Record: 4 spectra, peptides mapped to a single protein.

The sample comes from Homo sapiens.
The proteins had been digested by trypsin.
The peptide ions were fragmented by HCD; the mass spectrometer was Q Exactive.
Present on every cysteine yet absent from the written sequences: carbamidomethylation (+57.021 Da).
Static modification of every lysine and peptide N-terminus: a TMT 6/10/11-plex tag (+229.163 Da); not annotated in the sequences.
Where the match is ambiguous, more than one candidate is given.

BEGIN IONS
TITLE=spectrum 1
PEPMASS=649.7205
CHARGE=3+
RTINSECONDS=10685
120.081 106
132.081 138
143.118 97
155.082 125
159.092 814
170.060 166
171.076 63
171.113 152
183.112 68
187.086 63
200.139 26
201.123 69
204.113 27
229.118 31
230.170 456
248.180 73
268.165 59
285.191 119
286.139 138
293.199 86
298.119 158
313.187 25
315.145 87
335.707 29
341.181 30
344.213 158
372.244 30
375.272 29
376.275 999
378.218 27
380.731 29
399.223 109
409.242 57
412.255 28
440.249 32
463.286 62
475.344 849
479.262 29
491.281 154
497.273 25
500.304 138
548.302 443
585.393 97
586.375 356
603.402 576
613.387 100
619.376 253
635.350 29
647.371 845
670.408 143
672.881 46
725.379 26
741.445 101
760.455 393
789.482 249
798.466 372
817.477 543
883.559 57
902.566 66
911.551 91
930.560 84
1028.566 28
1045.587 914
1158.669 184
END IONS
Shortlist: {"NFGVLGLDLWQVK": 0.99}
Peak assignments:
y1: 376.275
b8: 1045.587
y2: 475.344
b4: 647.371
imm. W: 159.092
y3: 603.402
b6: 817.477
whole tag: 230.170
b3: 548.302
b5: 760.455
y3-NH3: 586.375
a4: 619.376
y4: 789.482
b9: 1158.669
b1: 344.213
b2: 491.281
internal-LG: 171.113
internal-GLD: 286.139
internal-LGLD: 399.223
imm. F: 120.081
y3-H2O: 585.393
internal-LG-CO: 143.118
internal-WQ: 315.145
b7: 930.560
internal-LD-CO: 201.123
y5: 902.566
a2: 463.286
internal-LD: 229.118
b8-NH3: 1028.566

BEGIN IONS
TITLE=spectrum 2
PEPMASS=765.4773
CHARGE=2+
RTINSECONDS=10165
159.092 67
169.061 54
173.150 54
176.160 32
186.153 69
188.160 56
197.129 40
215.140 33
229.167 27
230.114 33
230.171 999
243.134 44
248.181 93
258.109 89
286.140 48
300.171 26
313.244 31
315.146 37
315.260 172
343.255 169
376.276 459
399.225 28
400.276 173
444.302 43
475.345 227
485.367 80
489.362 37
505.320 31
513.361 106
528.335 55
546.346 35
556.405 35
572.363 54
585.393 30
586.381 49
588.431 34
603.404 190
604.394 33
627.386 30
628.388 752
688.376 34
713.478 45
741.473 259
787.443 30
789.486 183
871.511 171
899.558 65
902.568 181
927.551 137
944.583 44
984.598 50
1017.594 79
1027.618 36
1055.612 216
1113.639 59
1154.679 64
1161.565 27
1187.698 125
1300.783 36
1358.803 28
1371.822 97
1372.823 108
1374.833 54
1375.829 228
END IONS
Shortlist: {"LGLDLWQVK": 0.99}
Peak assignments:
whole tag: 230.171
b4: 628.388
y1: 376.276
b5: 741.473
y2: 475.345
b7: 1055.612
y3: 603.404
y4: 789.486
y5: 902.568
b2: 400.276
a1: 315.260
b1: 343.255
b6: 927.551
y8: 1187.698
b3: 513.361
a3: 485.367
y6: 1017.594
imm. W: 159.092
a6: 899.558
b8: 1154.679
y3-NH3: 586.381
internal-GLD: 286.140
a5: 713.478
internal-WQ: 315.146
a7: 1027.618
y3-H2O: 585.393
internal-GLDL: 399.225
internal-LW: 300.171

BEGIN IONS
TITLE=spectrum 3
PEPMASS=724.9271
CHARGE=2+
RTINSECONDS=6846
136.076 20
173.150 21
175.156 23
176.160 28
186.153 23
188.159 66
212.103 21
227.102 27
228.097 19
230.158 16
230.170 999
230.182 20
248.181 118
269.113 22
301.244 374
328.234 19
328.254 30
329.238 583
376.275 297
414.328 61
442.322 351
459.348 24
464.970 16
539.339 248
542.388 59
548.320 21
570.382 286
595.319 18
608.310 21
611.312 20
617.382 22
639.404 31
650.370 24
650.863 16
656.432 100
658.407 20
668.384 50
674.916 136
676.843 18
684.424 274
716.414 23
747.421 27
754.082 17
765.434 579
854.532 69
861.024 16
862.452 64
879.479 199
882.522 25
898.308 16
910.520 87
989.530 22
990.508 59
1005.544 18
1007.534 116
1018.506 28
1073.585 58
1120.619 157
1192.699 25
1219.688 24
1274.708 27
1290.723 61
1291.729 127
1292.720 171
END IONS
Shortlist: {"VIQNPEYK": 0.99}
Peak assignments:
whole tag: 230.170
b1: 329.238
y4: 765.434
a1: 301.244
b2: 442.322
y1: 376.275
b3: 570.382
b4: 684.424
y2: 539.339
y5: 879.479
y7: 1120.619
y6: 1007.534
a4: 656.432
b6: 910.520
y5-NH3: 862.452
a2: 414.328
y6-NH3: 990.508
a3: 542.388
b7: 1073.585
y3: 668.384
internal-PE: 227.102
y4-H2O: 747.421
a6: 882.522
y3-H2O: 650.370
prec-NH3(2+): 716.414
y6-H2O: 989.530
internal-NP: 212.103
imm. Y: 136.076

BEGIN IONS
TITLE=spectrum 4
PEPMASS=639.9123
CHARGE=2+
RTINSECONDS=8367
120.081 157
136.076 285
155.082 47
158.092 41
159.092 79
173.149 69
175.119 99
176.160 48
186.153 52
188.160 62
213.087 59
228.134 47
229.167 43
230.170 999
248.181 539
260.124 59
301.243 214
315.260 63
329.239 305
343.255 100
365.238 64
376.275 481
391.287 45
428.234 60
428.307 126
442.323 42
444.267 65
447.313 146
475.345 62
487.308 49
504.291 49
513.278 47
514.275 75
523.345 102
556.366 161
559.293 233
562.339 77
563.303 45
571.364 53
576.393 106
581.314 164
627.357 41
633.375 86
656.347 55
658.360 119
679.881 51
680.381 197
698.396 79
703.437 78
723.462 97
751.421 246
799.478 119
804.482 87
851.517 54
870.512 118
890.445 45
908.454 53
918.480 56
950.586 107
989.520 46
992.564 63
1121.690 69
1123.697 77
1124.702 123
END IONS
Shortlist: {"VVQFTVK": 0.99}
Peak assignments:
whole tag: 230.170
y1: 376.275
b1: 329.239
a1: 301.243
b3: 556.366
imm. F: 120.081
b2: 428.307
y6: 950.586
y3: 576.393
y4: 723.462
b5: 804.482
b4: 703.437
y2: 475.345
y5: 851.517

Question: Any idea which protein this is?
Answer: Calreticulin (CALR, P27797).

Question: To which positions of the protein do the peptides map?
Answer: VVQFTVK (92-98), VIQNPEYK (265-272), NFGVLGLDLWQVK (310-322), LGLDLWQVK (314-322).

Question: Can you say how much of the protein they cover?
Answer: 28 of its 417 residues (7%).